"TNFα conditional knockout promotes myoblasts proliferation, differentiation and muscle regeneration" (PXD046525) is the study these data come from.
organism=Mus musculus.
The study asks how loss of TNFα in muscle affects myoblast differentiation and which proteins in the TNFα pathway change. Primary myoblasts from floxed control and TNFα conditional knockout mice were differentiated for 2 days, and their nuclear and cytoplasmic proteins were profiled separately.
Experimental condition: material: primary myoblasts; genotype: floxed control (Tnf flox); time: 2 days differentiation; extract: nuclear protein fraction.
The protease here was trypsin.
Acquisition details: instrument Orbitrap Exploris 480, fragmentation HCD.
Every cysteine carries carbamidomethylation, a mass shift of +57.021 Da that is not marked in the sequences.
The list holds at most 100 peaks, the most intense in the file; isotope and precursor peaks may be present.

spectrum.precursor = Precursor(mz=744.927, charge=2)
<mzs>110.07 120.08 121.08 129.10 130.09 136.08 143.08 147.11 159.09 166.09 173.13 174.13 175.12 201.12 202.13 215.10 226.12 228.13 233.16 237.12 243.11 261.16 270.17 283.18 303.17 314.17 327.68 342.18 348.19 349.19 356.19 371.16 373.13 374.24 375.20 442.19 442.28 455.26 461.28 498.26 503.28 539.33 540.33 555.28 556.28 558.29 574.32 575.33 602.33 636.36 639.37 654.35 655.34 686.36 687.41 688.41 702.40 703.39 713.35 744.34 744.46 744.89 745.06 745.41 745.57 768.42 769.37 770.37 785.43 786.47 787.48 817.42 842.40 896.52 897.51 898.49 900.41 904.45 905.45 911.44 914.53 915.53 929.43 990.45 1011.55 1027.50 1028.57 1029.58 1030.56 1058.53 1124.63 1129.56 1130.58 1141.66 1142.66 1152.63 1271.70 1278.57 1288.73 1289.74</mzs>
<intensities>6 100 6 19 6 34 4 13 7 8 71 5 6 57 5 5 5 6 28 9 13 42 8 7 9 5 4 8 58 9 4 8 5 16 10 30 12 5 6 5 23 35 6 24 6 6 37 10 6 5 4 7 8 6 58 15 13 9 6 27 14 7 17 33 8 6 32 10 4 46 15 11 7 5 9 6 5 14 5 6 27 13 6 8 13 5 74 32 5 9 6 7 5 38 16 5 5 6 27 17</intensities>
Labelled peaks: y1 147.11 | y2 261.16 | y3 374.24 | y4 503.28 | y5 574.32 | y6 687.41 | y7 786.47 | y8 914.53 | y9 1028.57 | y10 1141.66 | y11 1288.73 | b2 201.12 | b3 348.19 | b4 461.28 | b6 703.39 | y1-H2O 129.10 | y1-NH3 130.09 | y8-H2O 896.52 | y9-NH3 1011.55 | y10-NH3 1124.63 | y11-NH3 1271.70 | y11-NH3++ 636.36 | b5-NH3 558.29 | b6-NH3 686.36 | b7-NH3 785.43 | a2 173.13 | internal LN 228.13 | internal NQ 243.11 | internal LAE 314.17 | internal NQV 342.18 | internal LNQ 356.19 | internal FLN 375.20 | internal LNQV 455.26 | F immonium 120.08 | F immonium iso1 121.08 | a2 iso1 174.13 | b2 iso1 202.13 | b3 iso1 349.19 | y5 iso1 575.33 | y6 iso1 688.41 | y7 iso1 787.48 | y8 iso1 915.53 | y9 iso1 1029.58 | y10 iso1 1142.66 | y11 iso1 1289.74
Leading candidate: SIFLNQVLAEINK - high
PTMs: none | Matched intensity: 62% | Taxon: Mus musculus | Measured neutral mass: 1487.839 Da